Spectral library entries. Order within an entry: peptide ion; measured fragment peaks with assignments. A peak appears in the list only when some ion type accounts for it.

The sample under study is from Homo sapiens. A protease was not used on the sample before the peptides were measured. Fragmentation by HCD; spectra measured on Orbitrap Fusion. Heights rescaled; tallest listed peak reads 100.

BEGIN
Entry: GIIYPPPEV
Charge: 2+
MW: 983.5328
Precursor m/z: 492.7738
M/Z	Abundance	assignment
84.044	4	imm. E-18
86.096	100	imm. L/I
102.055	5	imm. E
118.086	39	y1
136.076	23	imm. Y
143.118	41	a2
167.118	4	internal PP-28
171.113	20	b2
195.113	10	internal PP
199.108	6	internal PE-28
227.103	14	internal PE
229.118	10	y2-18
233.128	3	internal YP-28
249.160	7	internal IY-28
261.124	3	internal YP
277.155	4	internal IY
284.197	41	b3
324.156	10	internal PPE
326.172	3	y3-18
344.182	17	y3
419.265	8	a4
421.208	29	internal PPPE
441.235	44	y4
447.261	20	b4
471.260	3	internal IYPP
516.318	3	a5
520.277	5	y5-18
538.288	89	y5
544.314	12	b5
641.365	6	b6
701.350	21	y6
738.417	3	b7
867.461	15	b8
END
Confidence: 99%

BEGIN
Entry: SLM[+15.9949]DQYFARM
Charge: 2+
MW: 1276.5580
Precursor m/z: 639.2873
M/Z	Abundance	assignment
101.071	12	imm. Q
120.080	60	imm. F
136.075	50	imm. Y
173.128	100	a2
201.123	36	b2
263.070	10	internal M[+15.9949]D
289.133	11	y2-17
306.159	27	y2
377.196	34	y3
391.128	18	internal M[+15.9949]DQ
524.264	66	y4
539.227	46	y8^2
564.759	44	b9^2
630.279	11	p-18^2
687.326	65	y5
754.303	10	b6
798.358	15	y6-17
815.384	52	y6
930.409	89	y7
1013.447	36	y8-64
1077.442	47	y8
END
Confidence: 99%